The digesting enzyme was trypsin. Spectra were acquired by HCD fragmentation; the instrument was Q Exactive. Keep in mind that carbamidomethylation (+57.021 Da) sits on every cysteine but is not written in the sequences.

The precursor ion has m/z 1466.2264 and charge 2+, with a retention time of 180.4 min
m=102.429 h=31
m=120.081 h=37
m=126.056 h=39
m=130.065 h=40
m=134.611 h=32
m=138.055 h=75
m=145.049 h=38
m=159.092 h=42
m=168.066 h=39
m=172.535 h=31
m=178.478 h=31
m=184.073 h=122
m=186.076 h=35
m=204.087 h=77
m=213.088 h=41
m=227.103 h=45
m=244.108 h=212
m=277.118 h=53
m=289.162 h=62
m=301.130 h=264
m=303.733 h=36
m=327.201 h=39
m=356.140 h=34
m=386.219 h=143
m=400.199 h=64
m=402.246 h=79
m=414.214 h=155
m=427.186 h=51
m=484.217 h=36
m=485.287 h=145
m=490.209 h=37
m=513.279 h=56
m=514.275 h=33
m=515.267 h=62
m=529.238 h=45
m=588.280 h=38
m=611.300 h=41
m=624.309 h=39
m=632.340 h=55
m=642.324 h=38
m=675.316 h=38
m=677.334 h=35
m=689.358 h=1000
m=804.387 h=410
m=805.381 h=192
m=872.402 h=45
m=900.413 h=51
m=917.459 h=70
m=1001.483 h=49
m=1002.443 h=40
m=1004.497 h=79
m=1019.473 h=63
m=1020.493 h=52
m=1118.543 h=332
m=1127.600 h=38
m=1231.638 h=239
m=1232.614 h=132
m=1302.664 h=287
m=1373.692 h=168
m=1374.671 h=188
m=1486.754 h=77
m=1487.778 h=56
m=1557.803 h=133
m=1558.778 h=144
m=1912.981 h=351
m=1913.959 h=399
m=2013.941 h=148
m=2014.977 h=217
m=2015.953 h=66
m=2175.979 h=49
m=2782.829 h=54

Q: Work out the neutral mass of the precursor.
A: 2930.438 Da; that is (m/z − 1.00728) times 2.

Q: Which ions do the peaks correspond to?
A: imm F at 120.081 | imm W at 159.092 | int(PE) at 227.103 | b2 at 244.108 | int(EF) at 277.118 | y3 at 289.162 | b3 at 301.130 | int(ALAA) at 327.201 | a4 at 386.219 | y4 at 402.246 | b4 at 414.214 | int(PEEA) at 427.186 | a5 at 485.287 | b5 at 513.279 | int(PEEALA) at 611.300 | b6-H2O at 624.309 | y6 at 632.340 | b6 at 642.324 | y7 at 689.358 | y8 at 804.387 | b8-H2O at 900.413 | y9 at 917.459 | b9-H2O at 1001.483 | y10 at 1004.497 | b9 at 1019.473 | y11 at 1118.543 | y12 at 1231.638 | y13 at 1302.664 | y14 at 1373.692 | y16 at 1557.803 | y19 at 1912.981 | b19 at 2014.977

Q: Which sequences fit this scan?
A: GWGIVEFETPEEALAAINSLN[Deamidated]GTELGGR
Reliability: near certain

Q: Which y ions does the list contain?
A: y3, y4, y6, y7, y8, y9, y10, y11, y12, y13, y14, y16 and y19.